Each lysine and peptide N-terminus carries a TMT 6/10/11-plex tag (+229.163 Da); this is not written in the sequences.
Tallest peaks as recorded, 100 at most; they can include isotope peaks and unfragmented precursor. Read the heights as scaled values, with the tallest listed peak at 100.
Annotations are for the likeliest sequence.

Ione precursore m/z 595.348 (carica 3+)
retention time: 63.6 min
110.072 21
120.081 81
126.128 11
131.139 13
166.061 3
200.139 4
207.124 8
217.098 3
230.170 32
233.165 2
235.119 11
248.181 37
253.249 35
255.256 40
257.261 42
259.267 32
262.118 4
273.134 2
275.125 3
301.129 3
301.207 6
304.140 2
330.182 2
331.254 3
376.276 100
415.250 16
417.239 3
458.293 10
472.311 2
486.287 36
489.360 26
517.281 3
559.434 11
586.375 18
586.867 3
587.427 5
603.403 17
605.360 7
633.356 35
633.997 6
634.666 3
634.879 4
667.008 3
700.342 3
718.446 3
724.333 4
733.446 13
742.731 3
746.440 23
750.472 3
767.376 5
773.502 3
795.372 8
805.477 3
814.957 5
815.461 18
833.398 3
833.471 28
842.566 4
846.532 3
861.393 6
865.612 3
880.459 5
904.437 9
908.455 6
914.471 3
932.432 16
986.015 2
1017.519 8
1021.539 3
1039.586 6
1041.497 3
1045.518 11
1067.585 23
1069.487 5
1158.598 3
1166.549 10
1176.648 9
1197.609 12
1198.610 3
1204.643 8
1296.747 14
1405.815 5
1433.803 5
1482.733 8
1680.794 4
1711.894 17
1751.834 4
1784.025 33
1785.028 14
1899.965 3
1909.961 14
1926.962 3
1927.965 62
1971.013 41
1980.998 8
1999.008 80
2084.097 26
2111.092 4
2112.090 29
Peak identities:
m/z 120.08: imm F
m/z 126.13: reporter
m/z 131.14: reporter
m/z 230.17: intact tag
m/z 559.43: a1
m/z 586.38: b6^2
m/z 587.43: b1
m/z 700.34: y6
m/z 805.48: b10^2
m/z 842.57: a3
m/z 914.47: y8
m/z 1197.61: y10
m/z 1198.61: y10 M+1
m/z 1405.82: b8
m/z 1784.03: prec
m/z 1785.03: prec M+1
Putative IDs:
- KPWTLSFSFGR (fairly high)
Mods: only the fixed ones; Molecular formula: C80[13C]8H132N18[15N]2O19; Monoisotopic mass: 1783.0187 Da; Share of listed intensity explained: 18%; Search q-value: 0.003; Order not shown by the fragments: P2-W3, T4-L5, F7-S8, F9-G10

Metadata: Sample from Lathyrus oleraceus subsp. oleraceus. Experimental condition: material: seed protein isolate. The protease here was trypsin. Spectrometer: Q Exactive.